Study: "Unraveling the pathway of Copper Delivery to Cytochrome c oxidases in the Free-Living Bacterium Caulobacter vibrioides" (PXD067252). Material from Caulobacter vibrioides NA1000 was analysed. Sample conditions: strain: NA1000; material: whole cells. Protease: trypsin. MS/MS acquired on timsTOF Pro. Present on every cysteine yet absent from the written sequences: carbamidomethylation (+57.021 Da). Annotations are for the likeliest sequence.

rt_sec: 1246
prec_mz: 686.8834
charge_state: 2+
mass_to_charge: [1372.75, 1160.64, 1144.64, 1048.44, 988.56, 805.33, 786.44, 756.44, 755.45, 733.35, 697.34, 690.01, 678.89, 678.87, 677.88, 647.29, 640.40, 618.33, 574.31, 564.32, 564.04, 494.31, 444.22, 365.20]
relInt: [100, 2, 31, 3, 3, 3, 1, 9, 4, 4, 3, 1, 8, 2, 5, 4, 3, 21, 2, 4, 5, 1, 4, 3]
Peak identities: 444.22 = internal ESAR | 564.32 = y10-NH3^2+ | 618.33 = y5 | 640.40 = b6 | 677.88 = prec-H2O^2+ | 733.35 = y6 | 1144.64 = y10 | 1372.75 = prec
Top candidate: LDKGLIDESARR, 90%
Precursor error: +3.8 ppm | Matched intensity: 77% | Bond coverage: 3 of 11 | From protein: Methylglutaconyl-CoA hydratase (CCNA_02251, A0A0H3CA75) | Taxon: Caulobacter vibrioides | Observed mass: 1371.752 Da | Residues whose order the peaks leave open: L1-D2, K3-I6, E8-R12